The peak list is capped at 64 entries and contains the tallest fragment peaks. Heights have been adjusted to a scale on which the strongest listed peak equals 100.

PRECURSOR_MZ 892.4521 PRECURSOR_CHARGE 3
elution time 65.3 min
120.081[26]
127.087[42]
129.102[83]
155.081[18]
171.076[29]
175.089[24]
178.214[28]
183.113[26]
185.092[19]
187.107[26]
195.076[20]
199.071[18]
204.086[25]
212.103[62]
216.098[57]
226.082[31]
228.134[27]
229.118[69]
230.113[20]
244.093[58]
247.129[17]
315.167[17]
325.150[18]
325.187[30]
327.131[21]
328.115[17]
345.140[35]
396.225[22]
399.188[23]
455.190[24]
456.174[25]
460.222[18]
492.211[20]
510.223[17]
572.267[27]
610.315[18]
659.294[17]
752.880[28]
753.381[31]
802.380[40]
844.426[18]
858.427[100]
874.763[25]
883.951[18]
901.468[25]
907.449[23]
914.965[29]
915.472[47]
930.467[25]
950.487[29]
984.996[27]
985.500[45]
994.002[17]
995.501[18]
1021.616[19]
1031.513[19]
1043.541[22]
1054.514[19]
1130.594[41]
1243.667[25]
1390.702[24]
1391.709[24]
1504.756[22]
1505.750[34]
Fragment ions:
247.129,y2 +EV
460.222,b4
802.380,b7 +ENV
930.467,b8 +K
1031.513,b9 +T
1130.594,b10 +V
1243.667,b11 +L
1390.702,b12 +M[Oxidation]
1504.756,b13 +N
752.880,b13^2
858.427,b15^2 +PN
914.965,b16^2 +I
950.487,b17^2 +A
994.002,b18^2 +S
1043.541,b19^2 +V
229.118,y2-H2O
572.267,y5-H2O
984.996,b18-H2O^2
985.500,b18-NH3^2
175.089,a2
315.167,internal SVQ
325.187,internal PNI
327.131,internal TNE-H2O
345.140,internal TNE
396.225,internal PNIA
753.381,b13^2 M+1
915.472,b16^2 M+1
1391.709,b12 M+1
1505.750,b13 M+1
Top hit: AMKEENVKTVLM[Oxidation]NPNIASVQTNEV
Conf.: very high
Mods: oxidation on M12; Formula: C112H191N31O40S2; Precursor mass error: +1.4 ppm; Explained intensity: 49%; Cleavages seen: 14 of 23; Source protein: Carbamoyl-phosphate synthase [ammonia], mitochondrial (CPS1, P31327); Position in protein: 451-474; Organism: Homo sapiens; Observed mass: 2674.334 Da

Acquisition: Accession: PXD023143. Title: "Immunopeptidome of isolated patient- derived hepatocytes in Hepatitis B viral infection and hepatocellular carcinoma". Sample origin: Homo sapiens. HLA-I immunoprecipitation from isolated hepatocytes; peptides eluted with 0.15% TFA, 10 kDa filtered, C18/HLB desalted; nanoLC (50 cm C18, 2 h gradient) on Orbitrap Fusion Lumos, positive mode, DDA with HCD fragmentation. Recorded for this sample: extract: HLA-I bound peptides (immunoprecipitation). Take into account that no protease digestion was applied to these peptides. Peptides were fragmented with HCD and the spectra were recorded on Orbitrap Fusion Lumos.